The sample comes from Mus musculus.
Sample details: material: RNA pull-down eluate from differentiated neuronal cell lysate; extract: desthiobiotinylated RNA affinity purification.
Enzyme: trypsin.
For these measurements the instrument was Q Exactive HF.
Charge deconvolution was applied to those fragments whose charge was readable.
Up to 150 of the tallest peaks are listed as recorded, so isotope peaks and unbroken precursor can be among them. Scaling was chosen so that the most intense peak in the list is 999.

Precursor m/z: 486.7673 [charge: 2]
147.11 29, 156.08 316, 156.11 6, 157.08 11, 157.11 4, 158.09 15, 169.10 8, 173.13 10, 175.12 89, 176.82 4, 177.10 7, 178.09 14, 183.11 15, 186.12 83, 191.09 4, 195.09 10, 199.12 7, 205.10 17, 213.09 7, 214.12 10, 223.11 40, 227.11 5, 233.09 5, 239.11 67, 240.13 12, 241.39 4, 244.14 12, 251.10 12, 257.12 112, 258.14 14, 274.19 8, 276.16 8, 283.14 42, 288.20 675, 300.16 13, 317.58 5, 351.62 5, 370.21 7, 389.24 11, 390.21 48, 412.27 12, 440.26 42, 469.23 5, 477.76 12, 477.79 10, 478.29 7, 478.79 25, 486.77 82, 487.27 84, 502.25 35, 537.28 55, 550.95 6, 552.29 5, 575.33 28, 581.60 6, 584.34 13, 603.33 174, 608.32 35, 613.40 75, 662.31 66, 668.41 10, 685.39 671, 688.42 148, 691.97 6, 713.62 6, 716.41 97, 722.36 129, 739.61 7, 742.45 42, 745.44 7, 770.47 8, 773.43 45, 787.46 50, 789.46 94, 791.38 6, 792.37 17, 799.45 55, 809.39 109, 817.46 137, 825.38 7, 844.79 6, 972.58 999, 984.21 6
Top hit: RSPVYITH
Confidence: firm, 99%
PTMs: none
Elemental formula: C44H69N13O12
Monoisotopic mass: 971.5189 Da
Share of listed intensity explained: 29%
Bonds covered: 5 of 7
Neutral mass: 971.520 Da
Termini: one end was not made by the enzyme
Ions assigned: 156.08 is y1 | 157.08 is y1 iso1 | 227.11 is b2-NH3 | 239.11 is y2-H2O | 244.14 is b2 | 257.12 is y2 | 370.21 is y3 | 412.27 is a4 | 440.26 is b4 | 477.76 is prec-H2O 2+ | 486.77 is prec 2+ | 487.27 is prec 2+ iso1 | 575.33 is a5 | 603.33 is b5 | 688.42 is a6 | 716.41 is b6 | 789.46 is a7 | 799.45 is b7-H2O | 817.46 is b7